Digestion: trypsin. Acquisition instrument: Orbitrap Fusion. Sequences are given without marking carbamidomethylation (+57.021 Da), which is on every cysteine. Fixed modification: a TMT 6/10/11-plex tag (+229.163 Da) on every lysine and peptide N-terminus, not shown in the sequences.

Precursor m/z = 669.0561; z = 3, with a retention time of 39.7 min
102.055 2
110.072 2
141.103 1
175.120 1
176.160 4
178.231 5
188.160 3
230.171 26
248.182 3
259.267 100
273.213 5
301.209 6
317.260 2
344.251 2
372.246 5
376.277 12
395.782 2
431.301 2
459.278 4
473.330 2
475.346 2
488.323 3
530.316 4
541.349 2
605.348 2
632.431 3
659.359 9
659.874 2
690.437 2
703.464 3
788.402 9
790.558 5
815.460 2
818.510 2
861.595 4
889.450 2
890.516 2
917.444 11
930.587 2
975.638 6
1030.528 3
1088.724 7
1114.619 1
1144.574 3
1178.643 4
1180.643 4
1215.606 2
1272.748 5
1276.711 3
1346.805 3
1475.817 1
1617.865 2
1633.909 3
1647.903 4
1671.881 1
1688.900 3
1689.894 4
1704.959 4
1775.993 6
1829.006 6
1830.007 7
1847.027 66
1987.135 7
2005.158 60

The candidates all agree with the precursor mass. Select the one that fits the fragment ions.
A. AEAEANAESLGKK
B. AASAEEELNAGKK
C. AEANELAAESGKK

B
Number of matched b and y ions: 7 for A, 21 for B and 7 for C.

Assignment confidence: almost certain, 99%
Peak identities:
parent: 2005.158
tag ion: 230.171
y1: 376.277
b7: 917.444
b6: 788.402
b5: 659.359
y6: 1088.724
b1: 301.209
y5: 975.638
b2: 372.246
y3: 790.558
a1: 273.213
b3: 459.278
y4: 861.595
b4: 530.316
y12: 1704.959
y8: 1346.805
b8: 1030.528
y11: 1633.909
b9: 1144.574
y5++: 488.323
a7: 889.450
y4++: 431.301
a2: 344.251
imm. E: 102.055
b10: 1215.606
y3++: 395.782